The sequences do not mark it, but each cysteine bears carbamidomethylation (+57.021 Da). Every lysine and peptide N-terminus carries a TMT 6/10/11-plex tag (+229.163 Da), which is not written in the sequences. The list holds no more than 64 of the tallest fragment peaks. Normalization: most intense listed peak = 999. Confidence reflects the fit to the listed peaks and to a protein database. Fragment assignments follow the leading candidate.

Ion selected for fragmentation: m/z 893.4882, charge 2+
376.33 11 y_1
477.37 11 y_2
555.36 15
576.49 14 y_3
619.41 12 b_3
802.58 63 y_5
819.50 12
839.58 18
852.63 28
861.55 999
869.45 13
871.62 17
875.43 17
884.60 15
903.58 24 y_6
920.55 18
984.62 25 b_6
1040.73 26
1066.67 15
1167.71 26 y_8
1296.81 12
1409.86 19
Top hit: M(ox)LETYTPEVTK [0.90]
Calculated mass: 1784.9636 Da | Matched intensity: 13% | Backbone bonds with an ion: 6 of 10 | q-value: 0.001 | Protein's organism: Homo sapiens | Neutral mass: 1784.962 Da | Cleavage: one end was not made by the enzyme | Residues the ladder does not order: M1-E3, T4-Y5, P7-E8

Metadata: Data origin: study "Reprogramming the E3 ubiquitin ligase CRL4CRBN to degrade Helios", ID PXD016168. Biological source: Homo sapiens. Recorded for this sample: run type: fraction series; strain: Jurkat; material: cells; health: T-cell acute lymphoblastic leukemia cell line; time: 4 hours; tmt channels: vehicle (DMSO) x3, ALV1 1 µM, ALV2 1 µM; fraction: 22. Peptides were produced with trypsin as the protease. The mass spectrometer used was Orbitrap Fusion Lumos, with CID as the fragmentation method. Low-resolution MS/MS; allow 0.5 m/z on fragment masses.